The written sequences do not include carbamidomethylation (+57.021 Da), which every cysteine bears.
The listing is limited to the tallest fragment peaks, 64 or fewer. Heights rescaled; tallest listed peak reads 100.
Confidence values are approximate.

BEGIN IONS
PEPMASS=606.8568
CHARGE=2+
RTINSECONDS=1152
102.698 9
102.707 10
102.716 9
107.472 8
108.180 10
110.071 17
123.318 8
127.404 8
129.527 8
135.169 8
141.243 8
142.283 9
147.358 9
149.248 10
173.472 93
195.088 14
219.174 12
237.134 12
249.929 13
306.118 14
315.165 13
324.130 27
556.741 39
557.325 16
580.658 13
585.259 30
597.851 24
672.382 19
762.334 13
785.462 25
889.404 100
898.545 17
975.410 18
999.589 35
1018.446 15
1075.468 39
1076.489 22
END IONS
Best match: VNTLIRPNGTK (almost certain)
Precursor error: +0.4 ppm; Bonds covered: 5 of 10; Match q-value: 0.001; Measured neutral mass: 1211.699 Da
Peaks accounted for: 315.165 b3 | 557.325 y10^2 | 597.851 parent-H2O^2 | 672.382 y6 | 785.462 y7 | 898.545 y8 | 999.589 y9

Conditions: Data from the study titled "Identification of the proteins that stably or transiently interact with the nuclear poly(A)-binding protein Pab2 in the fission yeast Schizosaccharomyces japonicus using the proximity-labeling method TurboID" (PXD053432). Species sampled: Schizosaccharomyces japonicus. Experimental condition: material: vegetative cells; genotype: parental strain (untagged); treatment: no bait (parental control); extract: streptavidin enrichment of biotinylated proteins. Proteins were proteolysed with trypsin. Acquired on Orbitrap Fusion with HCD.